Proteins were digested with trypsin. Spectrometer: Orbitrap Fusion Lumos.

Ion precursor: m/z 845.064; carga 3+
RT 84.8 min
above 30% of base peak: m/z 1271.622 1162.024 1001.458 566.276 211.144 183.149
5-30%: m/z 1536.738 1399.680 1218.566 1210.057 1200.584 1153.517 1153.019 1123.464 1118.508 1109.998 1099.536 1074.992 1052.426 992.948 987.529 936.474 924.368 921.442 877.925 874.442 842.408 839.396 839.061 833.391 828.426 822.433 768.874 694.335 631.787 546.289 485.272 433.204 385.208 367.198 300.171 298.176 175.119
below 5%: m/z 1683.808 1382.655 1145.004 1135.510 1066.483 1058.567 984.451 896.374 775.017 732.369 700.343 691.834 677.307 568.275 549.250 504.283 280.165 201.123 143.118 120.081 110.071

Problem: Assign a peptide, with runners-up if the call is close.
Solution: PLSSFC(+57.02)SAFHQATYNKQPMYR
Conf.: 0.99

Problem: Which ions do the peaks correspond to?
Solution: 1162.024 -> y19(2+) | 183.149 -> a2 | 566.276 -> y4 | 211.144 -> b2 | 1271.622 -> y10 | 1001.458 -> y16(2+) | 1118.508 -> y18(2+) | 1200.584 -> y9 | 1399.680 -> y11 | 1218.566 -> y20(2+) | 694.335 -> y5 | 1074.992 -> y17(2+) | 921.442 -> y15(2+) | 1153.517 -> y19-NH3(2+) | 936.474 -> y7 | 298.176 -> b3 | 768.874 -> y12(2+) | 1099.536 -> y8 | 1536.738 -> y12 | 839.396 -> precursor-NH3(3+) | 822.433 -> y6 | 842.408 -> y13(2+) | 877.925 -> y14(2+) | 175.119 -> y1 | 992.948 -> y16-NH3(2+) | 839.061 -> precursor-H2O(3+) | 1153.019 -> y19-H2O(2+) | 367.198 -> b4-H2O | 1210.057 -> y20-NH3(2+) | 1109.998 -> y18-NH3(2+) | 385.208 -> b4 | 631.787 -> b11(2+) | 775.017 -> y19(3+) | 700.343 -> y11(2+) | 120.081 -> F immonium | 1382.655 -> y11-NH3 | 1683.808 -> y13 | 280.165 -> b3-H2O | 984.451 -> b17(2+) | 1066.483 -> y17-NH3(2+) | 691.834 -> y11-NH3(2+) | 201.123 -> int. LS | 110.071 -> H immonium | 677.307 -> y5-NH3 | 549.250 -> y4-NH3